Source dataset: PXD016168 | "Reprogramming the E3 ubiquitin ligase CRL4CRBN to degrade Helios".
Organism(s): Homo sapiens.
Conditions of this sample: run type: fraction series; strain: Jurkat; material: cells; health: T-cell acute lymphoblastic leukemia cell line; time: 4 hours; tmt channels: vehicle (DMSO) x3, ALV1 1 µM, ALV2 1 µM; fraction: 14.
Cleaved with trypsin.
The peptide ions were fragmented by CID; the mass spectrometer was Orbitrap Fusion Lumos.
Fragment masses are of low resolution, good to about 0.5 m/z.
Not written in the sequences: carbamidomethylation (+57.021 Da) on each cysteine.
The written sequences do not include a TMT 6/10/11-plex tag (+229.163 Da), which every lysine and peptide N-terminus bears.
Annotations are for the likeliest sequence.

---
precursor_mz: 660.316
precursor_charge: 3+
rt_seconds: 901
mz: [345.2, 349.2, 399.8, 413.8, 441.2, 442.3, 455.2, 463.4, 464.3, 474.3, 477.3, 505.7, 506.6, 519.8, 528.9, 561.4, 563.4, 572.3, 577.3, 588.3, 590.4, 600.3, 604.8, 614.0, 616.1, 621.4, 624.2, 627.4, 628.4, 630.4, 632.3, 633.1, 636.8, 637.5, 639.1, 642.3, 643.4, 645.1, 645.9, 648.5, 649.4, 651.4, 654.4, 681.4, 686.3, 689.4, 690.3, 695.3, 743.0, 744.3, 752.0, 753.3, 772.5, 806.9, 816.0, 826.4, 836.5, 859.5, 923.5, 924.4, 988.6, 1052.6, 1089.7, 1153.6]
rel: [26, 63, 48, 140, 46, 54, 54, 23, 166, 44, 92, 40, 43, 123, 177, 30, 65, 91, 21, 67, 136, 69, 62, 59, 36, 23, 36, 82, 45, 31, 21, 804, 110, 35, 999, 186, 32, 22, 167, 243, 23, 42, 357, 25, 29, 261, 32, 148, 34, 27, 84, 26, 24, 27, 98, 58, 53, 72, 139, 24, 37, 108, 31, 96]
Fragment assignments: 349.2 is y3 +SSR; 477.3 is y4 +Q; 590.4 is y5 +L; 836.5 is y7 +M(ox)V; 923.5 is y8 +S; 1052.6 is y9 +E; 1153.6 is y10 +T; 577.3 is y10 2+; 753.3 is y13 2+ +SQH; 474.3 is b2 +DE; 561.4 is b3 +S; 826.4 is b5 +QH; 413.8 is b5 2+; 464.3 is b6 2+ +T; 528.9 is b7 2+ +E; 695.3 is b10 2+ +SM(ox)V; 752.0 is b11 2+ +L; 816.0 is b12 2+ +Q; 859.5 is b13 2+ +S; 519.8 is b7-H2O 2+; 572.3 is b8 2+ or y5-H2O; 636.8 is b9-H2O 2+ or y11-H2O 2+; 645.9 is y11 2+ or b9 2+; 689.4 is y6 or b4; 654.4 is prec-H2O 3+; 924.4 is y8 13C
Peptide call: DESQHTESM(ox)VLQSSR
How sure: very strong, 99%
Formula: C76[13C]4H132N23[15N]O32S
Share of listed intensity explained: 45%
Bond coverage: 10 of 14
Protein: mRNA export factor GLE1 (GLE1, Q53GS7)
Protein's organism: Homo sapiens
Order taken from the database: D1-E2, Q4-H5, M9-V10, S14-R15